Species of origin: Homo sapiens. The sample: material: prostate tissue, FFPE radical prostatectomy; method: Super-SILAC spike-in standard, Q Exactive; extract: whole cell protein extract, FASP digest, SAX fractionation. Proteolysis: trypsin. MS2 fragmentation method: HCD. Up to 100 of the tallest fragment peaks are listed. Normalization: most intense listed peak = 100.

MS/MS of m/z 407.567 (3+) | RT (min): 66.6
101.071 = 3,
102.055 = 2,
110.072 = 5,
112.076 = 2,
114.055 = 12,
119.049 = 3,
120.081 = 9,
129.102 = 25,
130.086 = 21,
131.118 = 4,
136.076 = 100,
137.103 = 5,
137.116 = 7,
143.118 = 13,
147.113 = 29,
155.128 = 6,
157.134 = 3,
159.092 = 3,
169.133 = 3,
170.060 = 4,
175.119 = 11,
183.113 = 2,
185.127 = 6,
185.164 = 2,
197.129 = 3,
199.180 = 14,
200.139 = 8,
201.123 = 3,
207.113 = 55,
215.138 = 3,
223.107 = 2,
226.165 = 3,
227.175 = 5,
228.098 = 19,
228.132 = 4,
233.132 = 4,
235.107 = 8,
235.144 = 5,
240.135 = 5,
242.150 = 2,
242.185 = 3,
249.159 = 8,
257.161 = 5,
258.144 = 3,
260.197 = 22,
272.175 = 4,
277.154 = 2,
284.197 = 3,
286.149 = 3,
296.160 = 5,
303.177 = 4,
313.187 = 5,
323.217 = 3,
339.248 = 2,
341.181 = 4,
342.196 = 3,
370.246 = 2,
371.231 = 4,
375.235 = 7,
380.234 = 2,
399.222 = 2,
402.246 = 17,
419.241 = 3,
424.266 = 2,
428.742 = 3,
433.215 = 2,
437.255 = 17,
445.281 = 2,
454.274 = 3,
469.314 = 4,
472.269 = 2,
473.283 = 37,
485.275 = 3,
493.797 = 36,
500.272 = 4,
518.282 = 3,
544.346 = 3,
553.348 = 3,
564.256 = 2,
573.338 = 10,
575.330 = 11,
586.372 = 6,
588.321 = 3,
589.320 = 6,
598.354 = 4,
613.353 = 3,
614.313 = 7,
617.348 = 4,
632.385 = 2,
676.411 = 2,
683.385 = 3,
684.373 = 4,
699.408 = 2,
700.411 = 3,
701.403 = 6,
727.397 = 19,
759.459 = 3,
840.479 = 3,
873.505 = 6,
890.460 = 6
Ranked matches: {"AYIKLNQ[Deamidated]LEK": 0.75, "AYIKLN[Deamidated]QLEK": 0.20}
Same sequence; the site is what is uncertain.
Taxon: Homo sapiens
Labelled peaks (first sequence):
102.055,immonium E
129.102,y1-18
130.086,y1-17
136.076,immonium Y
147.113,y1
200.139,int(LN-28)
207.113,a2
228.132,int(LN)
235.107,b2
242.185,int(IK)
249.159,int(YI-28)
258.144,y2-18
277.154,int(YI)
371.231,y3-18
428.742,y7-17^2
437.255,y7^2
469.314,int(IKLN)
485.275,int(KLNQ[Deamidated])
493.797,y8^2
500.272,y4-18
518.282,y4
575.330,y9^2
614.313,y5-18
727.397,y6-18
873.505,y7